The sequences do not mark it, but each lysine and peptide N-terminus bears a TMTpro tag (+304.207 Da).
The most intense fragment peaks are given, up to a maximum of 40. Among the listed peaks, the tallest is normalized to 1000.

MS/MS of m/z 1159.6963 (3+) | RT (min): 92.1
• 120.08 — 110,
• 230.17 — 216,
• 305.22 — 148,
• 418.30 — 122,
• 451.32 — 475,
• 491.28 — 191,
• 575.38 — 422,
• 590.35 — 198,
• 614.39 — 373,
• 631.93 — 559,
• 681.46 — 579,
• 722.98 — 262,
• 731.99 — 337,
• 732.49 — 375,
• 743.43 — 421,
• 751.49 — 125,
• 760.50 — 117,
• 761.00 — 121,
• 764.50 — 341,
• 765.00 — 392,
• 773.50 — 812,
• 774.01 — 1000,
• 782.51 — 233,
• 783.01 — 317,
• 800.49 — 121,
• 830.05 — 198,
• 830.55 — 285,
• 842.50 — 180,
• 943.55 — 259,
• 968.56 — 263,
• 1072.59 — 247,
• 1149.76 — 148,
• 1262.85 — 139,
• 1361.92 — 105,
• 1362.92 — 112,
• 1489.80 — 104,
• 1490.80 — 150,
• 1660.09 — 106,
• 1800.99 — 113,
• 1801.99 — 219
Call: LKLGEIVTTIPTIGFNVETVEYK
Reliability: confident, 99%
Alternative assignments: n/a
Monoisotopic mass: 3476.0363 Da | Precursor mass error: +8.8 ppm | Explained intensity: 80% | Measured neutral mass: 3476.067 Da
Fragment ions:
F immonium: 120.08
cleaved tag: 305.22
b1: 418.30
y1: 451.32
b5²⁺: 575.38
y2: 614.39
b6²⁺: 631.93
b7²⁺: 681.46
b8-H2O²⁺: 722.98
b8²⁺: 731.99
b8²⁺ isotope: 732.49
y3: 743.43
b9-H2O²⁺: 773.50
b9-H2O²⁺ isotope: 774.01
b9²⁺: 782.51
b9²⁺ isotope: 783.01
b10-H2O²⁺: 830.05
b10-H2O²⁺ isotope: 830.55
y4: 842.50
y5: 943.55
y6: 1072.59
b5: 1149.76
b6: 1262.85
b7: 1361.92
b7 isotope: 1362.92
y10: 1489.80
y10 isotope: 1490.80
y13: 1800.99
y13 isotope: 1801.99

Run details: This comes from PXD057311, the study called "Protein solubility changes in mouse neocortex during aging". In terms of species, the sample is from Mus musculus. Sample details: run type: fraction series; material: neocortex; fraction: basic pH fraction 42. Protease used: trypsin. Data were collected with HCD fragmentation on Orbitrap Exploris 480.